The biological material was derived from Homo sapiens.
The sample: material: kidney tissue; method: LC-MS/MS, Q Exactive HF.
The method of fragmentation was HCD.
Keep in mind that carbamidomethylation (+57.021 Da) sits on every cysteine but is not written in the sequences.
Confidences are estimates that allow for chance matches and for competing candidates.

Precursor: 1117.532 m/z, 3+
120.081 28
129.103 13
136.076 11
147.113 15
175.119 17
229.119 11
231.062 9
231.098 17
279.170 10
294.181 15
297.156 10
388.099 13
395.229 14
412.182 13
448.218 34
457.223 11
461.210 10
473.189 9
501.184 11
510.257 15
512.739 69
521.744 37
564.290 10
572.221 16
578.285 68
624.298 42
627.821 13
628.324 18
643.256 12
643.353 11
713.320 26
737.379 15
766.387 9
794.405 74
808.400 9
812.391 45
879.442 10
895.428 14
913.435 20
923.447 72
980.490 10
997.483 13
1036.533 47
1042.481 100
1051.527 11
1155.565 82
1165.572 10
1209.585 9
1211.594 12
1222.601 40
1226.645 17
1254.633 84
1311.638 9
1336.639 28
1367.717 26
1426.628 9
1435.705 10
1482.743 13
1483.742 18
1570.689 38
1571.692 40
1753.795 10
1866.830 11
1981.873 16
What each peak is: 147.113 y1, 294.181 y2, 395.229 y3, 510.257 y4, 624.298 y5, 737.379 y6, 794.405 y7, 923.447 y8, 1036.533 y9, 1165.572 y10, 1222.601 y11, 1336.639 y12, 1435.705 y13, 1482.743 b13, 129.103 y1-18, 120.081 imm. F, 1483.742 b13 13C
Candidate sequences:
- RSPEEVTELVLDNCLCVNGEIEGLNDTFK (0.98)
Modifications: only the fixed ones
Formula: C141H228N38O52S2
Matched intensity: 31%
Source protein: Acidic leucine-rich nuclear phosphoprotein 32 family member E (ANP32E, Q9BTT0)
Residues: 14-42
Taxon: Homo sapiens
Order taken from the database: R1-N13, C14-C16